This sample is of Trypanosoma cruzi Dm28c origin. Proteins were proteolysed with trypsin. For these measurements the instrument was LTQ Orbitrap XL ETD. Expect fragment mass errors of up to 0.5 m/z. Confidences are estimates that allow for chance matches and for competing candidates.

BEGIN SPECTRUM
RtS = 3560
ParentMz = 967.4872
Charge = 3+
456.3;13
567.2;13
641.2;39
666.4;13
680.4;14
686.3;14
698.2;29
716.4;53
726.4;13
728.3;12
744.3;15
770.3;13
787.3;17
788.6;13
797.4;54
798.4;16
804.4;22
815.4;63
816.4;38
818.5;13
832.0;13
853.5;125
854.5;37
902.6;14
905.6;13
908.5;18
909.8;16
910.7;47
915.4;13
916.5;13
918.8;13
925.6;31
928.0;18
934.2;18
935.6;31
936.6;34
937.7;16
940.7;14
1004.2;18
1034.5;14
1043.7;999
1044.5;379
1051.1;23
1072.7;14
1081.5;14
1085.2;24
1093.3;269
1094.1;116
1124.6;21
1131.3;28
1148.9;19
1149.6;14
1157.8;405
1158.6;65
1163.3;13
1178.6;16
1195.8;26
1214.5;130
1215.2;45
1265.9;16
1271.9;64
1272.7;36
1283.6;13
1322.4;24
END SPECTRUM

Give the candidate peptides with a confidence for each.
AGETDLEVPVAIRPTSETVMYPYYAK
How sure: confident, 99%
Not ruled out: none

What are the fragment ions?
b7 at 716.4, b8-H2O at 797.4, b8-H2O isotope at 798.4, y6 at 804.4, b8 at 815.4, b8 isotope at 816.4, y14 2+ at 853.5, y7 at 935.6, y16-H2O 2+ at 936.6, y18 2+ at 1043.7, y19 2+ at 1093.3, y20 2+ at 1157.8, b12 at 1195.8, y21 2+ at 1214.5, y22 2+ at 1271.9, y23 2+ at 1322.4